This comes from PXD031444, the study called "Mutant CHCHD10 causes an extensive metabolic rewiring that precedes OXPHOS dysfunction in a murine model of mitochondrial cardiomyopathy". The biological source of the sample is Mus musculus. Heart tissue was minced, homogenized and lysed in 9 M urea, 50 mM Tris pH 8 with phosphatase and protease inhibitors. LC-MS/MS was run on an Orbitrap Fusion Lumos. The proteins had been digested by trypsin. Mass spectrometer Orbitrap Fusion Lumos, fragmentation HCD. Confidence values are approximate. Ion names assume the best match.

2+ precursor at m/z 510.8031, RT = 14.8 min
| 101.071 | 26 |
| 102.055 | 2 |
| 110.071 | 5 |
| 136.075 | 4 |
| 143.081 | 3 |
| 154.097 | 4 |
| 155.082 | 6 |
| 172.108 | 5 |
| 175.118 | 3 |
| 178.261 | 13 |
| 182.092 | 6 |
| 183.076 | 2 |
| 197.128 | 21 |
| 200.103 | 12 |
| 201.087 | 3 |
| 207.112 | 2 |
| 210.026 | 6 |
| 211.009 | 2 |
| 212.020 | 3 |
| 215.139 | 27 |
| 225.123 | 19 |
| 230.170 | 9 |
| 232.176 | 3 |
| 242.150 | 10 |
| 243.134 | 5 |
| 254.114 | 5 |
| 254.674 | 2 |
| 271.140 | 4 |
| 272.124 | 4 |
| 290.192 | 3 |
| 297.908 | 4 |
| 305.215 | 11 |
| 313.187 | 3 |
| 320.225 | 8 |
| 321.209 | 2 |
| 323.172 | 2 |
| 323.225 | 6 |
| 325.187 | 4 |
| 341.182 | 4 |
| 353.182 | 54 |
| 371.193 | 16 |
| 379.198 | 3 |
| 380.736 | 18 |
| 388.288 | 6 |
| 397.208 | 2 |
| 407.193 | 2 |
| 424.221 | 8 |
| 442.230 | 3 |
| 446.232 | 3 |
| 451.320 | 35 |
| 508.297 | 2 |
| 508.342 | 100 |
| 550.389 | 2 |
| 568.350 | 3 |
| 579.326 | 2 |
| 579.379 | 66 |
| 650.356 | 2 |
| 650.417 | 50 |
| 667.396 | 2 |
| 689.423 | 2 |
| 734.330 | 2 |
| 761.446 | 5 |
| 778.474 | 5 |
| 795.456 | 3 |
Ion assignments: 508.342 -> y2, 579.379 -> y3, 353.182 -> b3-H2O, 650.417 -> y4, 451.320 -> y1, 215.139 -> a2, 101.071 -> imm Q, 225.123 -> b2-H2O, 371.193 -> b3, 200.103 -> int QA, 305.215 -> whole tag, 242.150 -> int LQ, 424.221 -> b4-H2O, 243.134 -> b2, 761.446 -> y5-NH3, 778.474 -> y5, 172.108 -> int QA-CO, 271.140 -> int QAA, 313.187 -> int LQA, 143.081 -> int AA, 442.230 -> b4, 102.055 -> a1
Possible peptides:
1. ELQAAGK[TMTpro]: 98%
PTMs: a TMTpro tag on K7; Molecular formula: C38[13C]7H78N10[15N]2O14; Measured neutral mass: 1019.592 Da; Order taken from the database: E1-L2